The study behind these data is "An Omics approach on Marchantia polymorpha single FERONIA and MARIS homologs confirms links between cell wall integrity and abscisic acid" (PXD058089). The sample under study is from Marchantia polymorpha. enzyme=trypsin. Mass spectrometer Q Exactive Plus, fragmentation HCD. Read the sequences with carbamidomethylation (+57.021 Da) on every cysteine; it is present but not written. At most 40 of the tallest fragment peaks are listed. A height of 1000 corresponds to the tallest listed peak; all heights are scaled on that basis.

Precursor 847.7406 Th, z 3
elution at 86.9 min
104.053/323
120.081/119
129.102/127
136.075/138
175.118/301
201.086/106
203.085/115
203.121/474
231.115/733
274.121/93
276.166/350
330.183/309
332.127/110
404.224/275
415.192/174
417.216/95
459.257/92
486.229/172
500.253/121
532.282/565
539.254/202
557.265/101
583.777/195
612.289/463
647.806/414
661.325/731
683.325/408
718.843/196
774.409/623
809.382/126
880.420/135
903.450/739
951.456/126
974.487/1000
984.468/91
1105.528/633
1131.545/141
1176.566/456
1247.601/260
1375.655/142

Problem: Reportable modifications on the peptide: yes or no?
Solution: No.

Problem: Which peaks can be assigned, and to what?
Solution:
  175.118 y1 +R
  276.166 y2 +T
  404.224 y3 +Q
  532.282 y4 +Q
  661.325 y5 +E
  774.409 y6 +L
  903.450 y7 +E
  974.487 y8 +A
  1105.528 y9 +M
  1176.566 y10 +A
  1247.601 y11 +A
  1375.655 y13 +GA
  231.115 b2 +MV
  330.183 b3 +V
  417.216 b4 +S
  809.382 b7 +TYQ
  880.420 b8 +A
  951.456 b9 +A
  500.253 b5-H2O
  203.121 a2
  201.086 int AE
  203.085 int AM
  274.121 int AAM
  332.127 int MAE
  104.053 imm(M)
  136.075 imm(Y)

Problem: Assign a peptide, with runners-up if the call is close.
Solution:
1. MVVSTYQAASGAGAAAMAELEQQTR - 99%